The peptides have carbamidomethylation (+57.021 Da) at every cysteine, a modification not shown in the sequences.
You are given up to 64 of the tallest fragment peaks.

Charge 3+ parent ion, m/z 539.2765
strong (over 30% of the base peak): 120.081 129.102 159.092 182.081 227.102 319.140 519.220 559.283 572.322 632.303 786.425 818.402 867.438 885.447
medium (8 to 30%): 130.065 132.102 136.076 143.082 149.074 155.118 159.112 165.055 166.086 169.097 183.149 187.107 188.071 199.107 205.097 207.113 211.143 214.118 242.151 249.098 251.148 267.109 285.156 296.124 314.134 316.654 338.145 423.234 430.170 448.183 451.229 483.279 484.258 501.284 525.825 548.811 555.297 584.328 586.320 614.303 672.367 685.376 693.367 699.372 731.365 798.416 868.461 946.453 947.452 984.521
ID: KMLQAPESVLAEHY (99%)
PTMs: none
Molecular formula: C72H114N18O22S
Error: +0.1 ppm
Intensity explained: 58%
Cleavages seen: 10 of 13
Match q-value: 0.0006
Source protein: Nucleoside diphosphate kinase, mitochondrial (NME4, O00746)
Position in protein: 72-85
Species: Homo sapiens
Measured neutral mass: 1614.808 Da
Termini: one end was not made by the enzyme
Interpreted peaks: immonium Y (136.076), int. SV-CO (159.112), int. AP (169.097), y(1) (182.081), int. SV (187.107), int. PE-CO (199.107), int. PE (227.102), int. LQ (242.151), int. EH-H2O (249.098), b(4)++ (251.148), int. EH (267.109), int. PES-H2O (296.124), int. PES (314.134), y(5)++ (316.654), y(2) (319.140), int. AEH (338.145), y(3)-H2O (430.170), y(3) (448.183), int. LAEH (451.229), b(4)-H2O (483.279), b(4)-NH3 (484.258), b(4) (501.284), y(4) (519.220), b(5)-NH3 (555.297), b(5) (572.322), y(5) (632.303), y(6) (731.365), b(7) (798.416), y(7) (818.402), b(8)-H2O (867.438), b(8) (885.447), y(8) (947.452), b(9) (984.521)

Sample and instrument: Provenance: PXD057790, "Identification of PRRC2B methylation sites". Sampled organism(s): Homo sapiens. Sample details: strain: HEK 293T; extract: chymotrypsin digest. The enzyme used for digestion was chymotrypsin. Instrument: Q Exactive (fragmentation by HCD).